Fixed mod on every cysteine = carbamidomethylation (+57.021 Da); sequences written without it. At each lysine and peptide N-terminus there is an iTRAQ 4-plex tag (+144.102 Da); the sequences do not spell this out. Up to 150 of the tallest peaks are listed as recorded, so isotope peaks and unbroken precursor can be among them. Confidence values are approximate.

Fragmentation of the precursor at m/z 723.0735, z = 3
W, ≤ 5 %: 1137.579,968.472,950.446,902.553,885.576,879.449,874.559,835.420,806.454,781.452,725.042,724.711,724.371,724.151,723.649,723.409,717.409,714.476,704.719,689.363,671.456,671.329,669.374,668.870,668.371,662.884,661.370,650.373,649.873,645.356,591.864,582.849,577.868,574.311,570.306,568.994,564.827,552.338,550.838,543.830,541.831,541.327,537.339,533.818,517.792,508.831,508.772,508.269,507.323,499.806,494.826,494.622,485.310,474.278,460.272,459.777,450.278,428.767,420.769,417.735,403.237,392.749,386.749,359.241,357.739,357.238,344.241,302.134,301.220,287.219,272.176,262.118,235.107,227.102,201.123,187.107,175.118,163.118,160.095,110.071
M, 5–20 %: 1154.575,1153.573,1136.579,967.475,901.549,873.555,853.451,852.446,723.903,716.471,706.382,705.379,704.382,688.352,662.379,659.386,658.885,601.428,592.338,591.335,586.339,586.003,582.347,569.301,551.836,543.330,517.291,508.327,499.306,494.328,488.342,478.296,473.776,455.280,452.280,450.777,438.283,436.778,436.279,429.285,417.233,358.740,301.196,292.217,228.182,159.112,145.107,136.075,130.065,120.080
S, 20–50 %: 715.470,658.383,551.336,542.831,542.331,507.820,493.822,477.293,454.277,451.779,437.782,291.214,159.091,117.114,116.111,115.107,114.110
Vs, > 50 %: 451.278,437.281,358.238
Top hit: AKLNWLSVDFNNWK
Probability: 99%
Runners-up: none in contention
Modified residues: only the fixed ones; Calculated monoisotopic mass: 2166.1951 Da; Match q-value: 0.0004; Species: Homo sapiens; Precursor neutral mass: 2166.199 Da; Residues whose order the peaks leave open: A1-K2
Labelled peaks: 291.214 [y1] | 477.293 [y2] | 591.335 [y3] | 705.379 [y4] | 852.446 [y5] | 967.475 [y6] | 1153.573 [y8] | 488.342 [b2] | 601.428 [b3] | 301.220 [b3^2] | 715.470 [b4] | 358.238 [b4^2] | 901.549 [b5] | 451.278 [b5^2] | 507.820 [b6^2] | 551.336 [b7^2] | 658.383 [b9^2] | 460.272 [y2-17] | 574.311 [y3-17] | 688.352 [y4-17] | 835.420 [y5-17] | 950.446 [y6-17] | 499.306 [b6-17^2] | 542.331 [b7-18^2] | 591.864 [b8-18^2] | 649.873 [b9-17^2] | 873.555 [a5] | 159.112 [internal SV-28] | 187.107 [internal SV] | 201.123 [internal LS] | 262.118 [internal FN] | 302.134 [internal SVD] | 120.080 [immonium F] | 159.091 [immonium W] | 145.107 [tag ion] | 114.110 [reporter] | 115.107 [reporter] | 116.111 [reporter] | 117.114 [reporter] | 160.095 [immonium W 13C] | 292.217 [y1 13C] | 358.740 [b4^2 13C] | 359.241 [b4^2 13C2] | 451.779 [b5^2 13C] | 452.280 [b5^2 13C2] | 478.296 [y2 13C] | 499.806 [b6-17^2 13C] | 508.327 [b6^2 13C] | 508.831 [b6^2 13C2] | 542.831 [b7-18^2 13C] | 543.330 [b7-18^2 13C2] | 543.830 [b7-18^2 13C3] | 551.836 [b7^2 13C] | 552.338 [b7^2 13C2] | 592.338 [y3 13C] | 650.373 [b9-17^2 13C] | 658.885 [b9^2 13C] | 659.386 [b9^2 13C2] | 689.363 [y4-17 13C] | 706.382 [y4 13C] | 716.471 [b4 13C] | 853.451 [y5 13C] | 874.559 [a5 13C] | 902.553 [b5 13C] | 968.472 [y6 13C] | 1154.575 [y8 13C]

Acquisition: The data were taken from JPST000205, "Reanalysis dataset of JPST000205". The sample was obtained from Homo sapiens. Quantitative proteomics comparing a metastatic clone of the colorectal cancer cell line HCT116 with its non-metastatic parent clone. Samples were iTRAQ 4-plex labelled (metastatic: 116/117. Experimental condition: strain: HCT116; material: cells; health: colorectal cancer; itraq mix: metastatic clone (116, 117) vs non-metastatic parent clone (114, 115). Proteolysis: trypsin. These spectra were measured on LTQ Orbitrap Velos.